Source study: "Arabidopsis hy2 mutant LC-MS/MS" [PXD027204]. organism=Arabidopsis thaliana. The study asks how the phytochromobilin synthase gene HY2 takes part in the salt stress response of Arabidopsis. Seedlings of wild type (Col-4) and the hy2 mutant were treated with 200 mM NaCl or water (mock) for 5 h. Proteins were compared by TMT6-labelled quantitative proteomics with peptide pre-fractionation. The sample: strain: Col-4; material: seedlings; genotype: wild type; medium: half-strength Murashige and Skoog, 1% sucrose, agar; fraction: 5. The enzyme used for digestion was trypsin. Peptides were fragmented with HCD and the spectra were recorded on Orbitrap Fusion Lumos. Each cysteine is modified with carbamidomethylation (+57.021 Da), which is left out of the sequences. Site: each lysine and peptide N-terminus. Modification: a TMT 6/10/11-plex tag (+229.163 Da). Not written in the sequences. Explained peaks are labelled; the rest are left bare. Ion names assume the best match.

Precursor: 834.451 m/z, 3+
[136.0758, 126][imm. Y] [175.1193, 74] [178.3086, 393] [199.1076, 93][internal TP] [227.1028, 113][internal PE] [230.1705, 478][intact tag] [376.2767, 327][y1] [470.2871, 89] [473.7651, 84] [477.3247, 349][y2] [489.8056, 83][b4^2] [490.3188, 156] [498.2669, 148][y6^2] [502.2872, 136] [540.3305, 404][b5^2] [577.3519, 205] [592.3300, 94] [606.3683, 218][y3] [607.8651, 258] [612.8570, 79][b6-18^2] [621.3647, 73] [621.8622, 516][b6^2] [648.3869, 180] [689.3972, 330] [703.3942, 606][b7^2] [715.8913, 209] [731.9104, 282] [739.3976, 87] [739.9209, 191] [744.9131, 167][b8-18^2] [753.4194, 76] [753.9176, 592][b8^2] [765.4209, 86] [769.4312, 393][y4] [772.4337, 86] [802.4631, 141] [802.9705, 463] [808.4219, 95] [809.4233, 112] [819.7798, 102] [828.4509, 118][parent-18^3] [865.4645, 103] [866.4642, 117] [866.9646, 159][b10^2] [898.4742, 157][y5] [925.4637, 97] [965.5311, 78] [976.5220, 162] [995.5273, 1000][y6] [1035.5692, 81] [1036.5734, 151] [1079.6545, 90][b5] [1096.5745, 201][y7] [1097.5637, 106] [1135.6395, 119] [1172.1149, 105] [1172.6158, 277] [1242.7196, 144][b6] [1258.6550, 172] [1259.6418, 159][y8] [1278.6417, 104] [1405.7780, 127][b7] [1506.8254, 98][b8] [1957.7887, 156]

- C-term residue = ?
  Residue: lysine (K).

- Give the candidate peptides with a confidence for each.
    DYKLTYYTPEYETK: 0.99

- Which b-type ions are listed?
  b4, b5, b6, b7, b8 and b10.